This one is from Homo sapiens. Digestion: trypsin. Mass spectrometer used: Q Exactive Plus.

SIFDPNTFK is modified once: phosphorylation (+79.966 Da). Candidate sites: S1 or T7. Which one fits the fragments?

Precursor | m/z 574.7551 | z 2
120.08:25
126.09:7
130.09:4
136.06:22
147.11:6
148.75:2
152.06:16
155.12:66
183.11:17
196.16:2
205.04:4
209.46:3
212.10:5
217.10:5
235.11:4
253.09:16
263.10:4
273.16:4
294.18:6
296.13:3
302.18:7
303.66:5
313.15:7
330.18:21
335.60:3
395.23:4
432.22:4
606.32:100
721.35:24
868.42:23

The modified residue is S1: S(+79.97)IFDPNTFK. On the basis of y5 at 606.32, y6 at 721.35 and y7 at 868.42, the site that fits is S1, not T7.

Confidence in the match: very high, 99%
Ions assigned:
y5	606.32
Imm-F	120.08
y6	721.35
y7	868.42
b3-H3PO4	330.18
b2-H3PO4	183.11
a2	253.09
PNT internal	313.15
y1	147.11
y2	294.18
PN internal	212.10
y5^2	303.66
y1-NH3	130.09
FD-CO internal	235.11
y3	395.23
FD internal	263.10